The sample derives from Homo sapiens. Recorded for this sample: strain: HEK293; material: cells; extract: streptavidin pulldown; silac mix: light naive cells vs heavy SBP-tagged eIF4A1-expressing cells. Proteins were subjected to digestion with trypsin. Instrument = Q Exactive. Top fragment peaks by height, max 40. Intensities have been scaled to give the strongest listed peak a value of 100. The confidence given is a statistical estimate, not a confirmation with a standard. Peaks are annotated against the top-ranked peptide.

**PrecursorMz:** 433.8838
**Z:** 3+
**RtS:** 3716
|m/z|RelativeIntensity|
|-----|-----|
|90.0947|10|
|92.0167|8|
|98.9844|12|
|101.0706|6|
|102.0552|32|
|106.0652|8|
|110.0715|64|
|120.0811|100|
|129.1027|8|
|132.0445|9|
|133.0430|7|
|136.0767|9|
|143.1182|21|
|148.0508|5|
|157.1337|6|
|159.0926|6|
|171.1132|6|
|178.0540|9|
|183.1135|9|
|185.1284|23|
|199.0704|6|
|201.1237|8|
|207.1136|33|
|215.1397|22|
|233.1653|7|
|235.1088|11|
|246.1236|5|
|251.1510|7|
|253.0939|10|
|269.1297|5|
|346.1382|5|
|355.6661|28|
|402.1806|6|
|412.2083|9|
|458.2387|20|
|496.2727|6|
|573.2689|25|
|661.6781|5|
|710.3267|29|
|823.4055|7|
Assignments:
- 185.1284: y1 +R[+10.0083]
- 458.2387: y3 +SW
- 573.2689: y4 +D
- 710.3267: y5 +H
- 355.6661: y5²⁺
- 823.4055: y6 +L
- 412.2083: y6²⁺
- 215.1397: a2
- 207.1136: int. SF-CO
- 235.1088: int. SF
- 251.1510: int. LH
- 253.0939: int. HD
- 102.0552: E immonium
- 110.0715: H immonium
- 120.0811: F immonium
- 159.0926: W immonium
Candidates, best first:
1) LESFLHDSWR[+10.0083] (prob. 0.98)
Modified residues: a heavy SILAC label on R10
Calculated monoisotopic mass: 1298.6283 Da
Intensity explained: 69%
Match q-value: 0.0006
Protein: Ribosomal protein uL30-like (RPL7L1, Q6DKI1)
Protein positions: 61-70
Species: Homo sapiens
Residues the ladder does not order: L1-F4, S8-W9